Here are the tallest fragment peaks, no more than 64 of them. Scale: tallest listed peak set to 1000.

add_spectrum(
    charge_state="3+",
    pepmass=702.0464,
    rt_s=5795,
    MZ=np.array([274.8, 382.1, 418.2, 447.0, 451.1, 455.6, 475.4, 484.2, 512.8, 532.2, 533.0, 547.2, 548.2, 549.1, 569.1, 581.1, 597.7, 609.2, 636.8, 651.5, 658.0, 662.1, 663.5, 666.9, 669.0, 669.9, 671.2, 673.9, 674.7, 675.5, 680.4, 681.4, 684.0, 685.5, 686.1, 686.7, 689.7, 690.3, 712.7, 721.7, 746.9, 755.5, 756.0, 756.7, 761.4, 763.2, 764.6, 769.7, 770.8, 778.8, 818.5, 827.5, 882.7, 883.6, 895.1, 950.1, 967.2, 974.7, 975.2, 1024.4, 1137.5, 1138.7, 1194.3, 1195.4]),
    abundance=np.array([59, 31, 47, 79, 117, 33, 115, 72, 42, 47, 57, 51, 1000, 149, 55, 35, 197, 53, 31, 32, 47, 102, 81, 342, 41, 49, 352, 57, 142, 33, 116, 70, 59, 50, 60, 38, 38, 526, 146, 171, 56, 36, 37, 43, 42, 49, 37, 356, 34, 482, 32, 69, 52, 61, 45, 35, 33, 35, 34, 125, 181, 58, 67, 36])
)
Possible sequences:
#1 [TMTpro]-IYQGEELGM[Oxidation]TNPK[TMTpro] 99%
Formula: C80[13C]14H152N18[15N]4O29S
Calculated monoisotopic mass: 2103.1167 Da
Error: +0.3 ppm
Bond coverage: 9 of 12
Peptide ends: one end was not made by the enzyme
Order not fixed by the main ion series: Q3-E6
Marked peaks: y1 +K[TMTpro] at 451.1 | y2 +P at 548.2 | y3 +N at 662.1 | y4 +T at 763.2 | y6++ +GM[Oxidation] at 484.2 | b1 +[TMTpro]-I at 418.2 | b2 +Y at 581.1 | b6 at 1024.4 | b6++ at 512.8 | b7 +L at 1137.5 | b8++ +G at 597.7 | b9++ +M[Oxidation] at 671.2 | b10++ +T at 721.7 | b11++ +N at 778.8 | b10-H2O++ at 712.7 | b11-H2O++ at 769.7 | y6-H2O++ or y6-NH3++ at 475.4 | y2 isotope at 549.1 | b7 isotope at 1138.7

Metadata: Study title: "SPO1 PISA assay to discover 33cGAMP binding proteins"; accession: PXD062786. This sample is of Bacillus phage SPO1 origin. Sample conditions: material: phage-infected cell lysate; extract: soluble protein after heat treatment (PISA); multiplexed conditions: buffer control, 3′3′-cGAMP 200 µM, 3′3′-cGG 200 µM; heat gradient 48–58 °C. Proteins were proteolysed with trypsin. For these measurements the instrument was Orbitrap Eclipse and fragmentation was done by CID. MS2 resolution: low (0.5 m/z tolerance).